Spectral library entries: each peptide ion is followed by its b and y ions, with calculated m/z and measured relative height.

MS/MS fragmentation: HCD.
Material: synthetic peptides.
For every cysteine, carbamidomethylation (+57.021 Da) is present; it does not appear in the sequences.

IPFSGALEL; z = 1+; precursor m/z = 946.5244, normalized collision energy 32
```text
211.144;24 b2,
358.213;8 b3,
445.245;17 b4,
502.266;9 b5,
573.303;100 b6,
589.319;5 y6,
686.387;23 b7,
815.430;36 b8,
833.440;44 y8
```

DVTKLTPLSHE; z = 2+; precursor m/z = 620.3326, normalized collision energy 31
```text
148.060;2 y1,
215.103;38 b2,
285.119;64 y2,
316.150;22 b3,
372.151;37 y3,
444.245;10 b4,
462.761;29 y8²⁺,
485.235;5 y4,
513.285;63 y9²⁺,
546.806;21 b10²⁺,
557.329;32 b5,
562.819;15 y10²⁺,
582.288;100 y5,
658.377;29 b6,
683.336;77 y6,
755.430;1 b7,
796.420;64 y7,
868.514;8 b8,
924.515;21 y8,
955.546;18 b9,
1025.563;20 y9
```

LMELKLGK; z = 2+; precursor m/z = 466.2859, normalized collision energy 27
```text
147.113;3 y1,
204.134;4 y2,
245.132;26 b2,
317.218;8 y3,
344.224;4 y6²⁺,
374.174;9 b3,
409.744;30 y7²⁺,
445.313;9 y4,
487.258;2 b4,
558.397;20 y5,
615.353;3 b5,
687.440;100 y6,
728.438;2 b6,
785.459;2 b7,
818.480;37 y7
```

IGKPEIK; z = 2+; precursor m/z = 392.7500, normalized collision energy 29
```text
147.113;23 y1,
171.113;7 b2,
260.197;37 y2,
299.208;3 b3,
307.697;5 y5²⁺,
336.208;13 y6²⁺,
389.239;3 y3,
486.292;96 y4,
525.303;24 b5,
614.387;13 y5,
638.387;5 b6,
671.409;100 y6
```

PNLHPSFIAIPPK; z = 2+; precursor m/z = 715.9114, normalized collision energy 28
```text
147.113;4 y1,
212.103;9 b2,
244.166;11 y2,
325.187;10 b3,
341.218;100 y3,
454.302;6 y4,
462.246;22 b4,
489.264;5 b9²⁺,
553.821;3 y10²⁺,
610.364;1 y11²⁺,
667.385;3 y12²⁺,
793.399;3 b7,
906.483;4 b8,
969.577;29 y9,
977.520;16 b9,
1090.604;41 b10,
1106.636;6 y10,
1219.720;1 y11
```

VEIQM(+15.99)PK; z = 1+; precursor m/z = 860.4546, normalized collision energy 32
```text
147.113;6 y1,
229.118;28 b2,
244.166;40 y2,
342.202;18 b3,
391.201;68 y3,
470.261;67 b4,
519.260;31 y4,
617.296;100 b5,
632.344;51 y5,
761.386;7 y6
```

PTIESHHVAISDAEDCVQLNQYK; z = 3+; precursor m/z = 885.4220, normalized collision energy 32
```text
147.113;18 y1,
199.108;38 b2,
310.176;24 y2,
401.696;54 b7²⁺,
438.235;27 y3,
451.230;44 b8²⁺,
486.749;100 b9²⁺,
543.291;63 b10²⁺,
552.278;66 y4,
586.807;11 b11²⁺,
644.320;55 b12²⁺,
665.362;56 y5,
679.839;21 b13²⁺,
744.360;18 b14²⁺,
793.420;62 y6,
801.873;30 b15²⁺,
802.384;89 b7,
881.889;18 b16²⁺,
892.489;32 y7,
901.453;42 b8,
972.490;45 b9,
995.452;18 b18²⁺,
1052.519;30 y8,
1085.574;35 b10,
1167.546;41 y9,
1172.606;11 b11,
1279.103;11 y22²⁺,
1287.633;11 b12,
1296.589;24 y10,
1367.626;14 y11,
1482.653;15 y12,
1569.685;13 y13
```

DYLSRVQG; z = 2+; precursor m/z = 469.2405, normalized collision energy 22
```text
204.098;6 y2,
279.098;62 b2,
303.166;3 y3,
330.195;12 y6²⁺,
392.182;14 b3,
411.727;2 y7²⁺,
431.725;14 b7²⁺,
459.267;6 y4,
479.214;2 b4,
546.299;72 y5,
635.315;6 b5,
659.383;100 y6,
734.383;13 b6
```

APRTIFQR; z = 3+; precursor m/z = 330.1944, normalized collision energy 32
```text
175.119;65 y1,
303.178;51 y2,
325.198;11 b3,
410.743;19 y6²⁺,
426.246;16 b4,
450.246;86 y3,
459.269;100 y7²⁺,
539.330;8 b5,
563.330;8 y4,
664.378;33 y5
```

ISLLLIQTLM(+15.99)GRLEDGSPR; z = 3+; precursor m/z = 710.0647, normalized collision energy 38
```text
175.119;15 y1,
201.123;39 b2,
272.172;12 y2,
314.207;51 b3,
359.204;3 y3,
416.225;100 y4,
427.292;23 b4,
465.244;1 y8²⁺,
493.754;8 y9²⁺,
531.252;11 y5,
540.376;5 b5,
567.272;3 y10²⁺,
623.814;4 y11²⁺,
660.295;4 y6,
674.338;10 y12²⁺,
738.367;21 y13²⁺,
773.379;7 y7,
794.909;24 y14²⁺,
851.451;19 y15²⁺,
907.993;5 y16²⁺,
964.535;3 y17²⁺,
1008.051;2 y18²⁺
```

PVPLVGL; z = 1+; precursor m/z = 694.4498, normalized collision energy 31
```text
132.102;2 y1,
189.123;3 y2,
197.128;17 b2,
288.192;22 y3,
294.181;11 b3,
401.276;4 y4,
407.265;22 b4,
498.329;100 y5,
506.334;15 b5,
563.355;4 b6,
597.397;4 y6
```